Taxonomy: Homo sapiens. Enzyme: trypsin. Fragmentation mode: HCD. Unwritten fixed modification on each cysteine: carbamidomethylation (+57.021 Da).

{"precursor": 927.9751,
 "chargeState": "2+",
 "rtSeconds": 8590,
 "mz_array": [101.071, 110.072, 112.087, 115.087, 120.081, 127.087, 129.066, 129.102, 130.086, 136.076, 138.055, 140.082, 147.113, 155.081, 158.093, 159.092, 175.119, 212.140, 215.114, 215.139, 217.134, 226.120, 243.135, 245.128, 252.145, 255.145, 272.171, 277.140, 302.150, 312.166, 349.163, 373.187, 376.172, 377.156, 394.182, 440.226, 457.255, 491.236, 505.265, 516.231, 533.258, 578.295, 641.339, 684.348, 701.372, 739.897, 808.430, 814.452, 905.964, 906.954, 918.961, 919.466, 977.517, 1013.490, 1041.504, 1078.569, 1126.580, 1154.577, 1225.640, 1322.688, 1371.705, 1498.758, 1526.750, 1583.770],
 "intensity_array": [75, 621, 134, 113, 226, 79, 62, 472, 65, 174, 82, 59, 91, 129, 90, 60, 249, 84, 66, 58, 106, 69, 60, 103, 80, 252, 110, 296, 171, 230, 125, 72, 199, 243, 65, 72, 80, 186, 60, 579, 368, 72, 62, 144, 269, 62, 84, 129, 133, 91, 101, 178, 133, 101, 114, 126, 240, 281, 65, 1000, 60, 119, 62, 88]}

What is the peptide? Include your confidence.
[-17.0265]-QQHRPFTYLPFGAGPR (confidence 99%)

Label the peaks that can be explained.
| m/z | ion |
|---|---|
| 101.071 | Imm-Q |
| 110.072 | Imm-H |
| 112.087 | Imm-R-NH3 |
| 120.081 | Imm-F |
| 127.087 | GP-CO internal |
| 129.066 | GA internal |
| 136.076 | Imm-Y |
| 155.081 | GP internal |
| 158.093 | y(1)-NH3 |
| 175.119 | y(1) |
| 217.134 | PF-CO internal |
| 226.120 | AGP internal |
| 245.128 | PF internal |
| 255.145 | y(2)-NH3 |
| 272.171 | y(2) |
| 302.150 | PFG internal |
| 312.166 | y(3)-NH3 |
| 349.163 | a(3) |
| 373.187 | PFGA internal |
| 377.156 | b(3) |
| 440.226 | y(5)-NH3 |
| 457.255 | y(5) |
| 505.265 | a(4) |
| 516.231 | b(4)-NH3 |
| 533.258 | b(4) |
| 684.348 | y(7)-NH3 |
| 701.372 | y(7) |
| 739.897 | y(13) 2+ |
| 808.430 | y(14) 2+ |
| 814.452 | y(8) |
| 918.961 | parent-H2O 2+ |
| 919.466 | parent-NH3 2+ |
| 977.517 | y(9) |
| 1078.569 | y(10) |
| 1126.580 | a(9) |
| 1154.577 | b(9) |
| 1225.640 | y(11) |
| 1322.688 | y(12) |
| 1498.758 | a(13) |
| 1526.750 | b(13) |
| 1583.770 | b(14) |

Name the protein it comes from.
Thromboxane-A synthase (TBXAS1, P24557), residues 462 to 477.

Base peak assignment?
m/z 1322.688 = y(12); the last 12 residues (PFTYLPFGAGPR), charge 1+.